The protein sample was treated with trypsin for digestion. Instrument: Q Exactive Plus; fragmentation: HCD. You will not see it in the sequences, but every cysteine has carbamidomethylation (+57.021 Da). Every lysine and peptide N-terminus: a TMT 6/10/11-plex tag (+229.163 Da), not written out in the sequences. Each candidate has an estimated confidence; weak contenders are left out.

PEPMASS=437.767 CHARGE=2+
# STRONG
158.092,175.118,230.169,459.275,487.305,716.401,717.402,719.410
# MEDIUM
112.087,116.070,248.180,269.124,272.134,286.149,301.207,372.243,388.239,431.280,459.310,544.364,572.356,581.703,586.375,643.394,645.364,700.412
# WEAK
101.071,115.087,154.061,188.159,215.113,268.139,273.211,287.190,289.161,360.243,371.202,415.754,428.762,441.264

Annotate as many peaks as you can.
112.09 (imm(R-NH3)); 158.09 (y1-NH3); 175.12 (y1); 215.11 (y2-NH3); 230.17 (tag ion); 272.13 (y3-NH3); 287.19 (b1); 289.16 (y3); 360.24 (a2); 371.20 (y4-NH3); 388.24 (b2); 428.76 (prec-H2O++); 459.31 (a3); 487.31 (b3); 586.38 (b4); 643.39 (b5); 700.41 (b6)

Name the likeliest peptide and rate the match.
* GTVVGGR (95%)

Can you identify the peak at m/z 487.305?
You are looking at b3 at m/z 487.305, which corresponds to the first 3 residues (GTV), charge 1+.

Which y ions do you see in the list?
y1 and y3.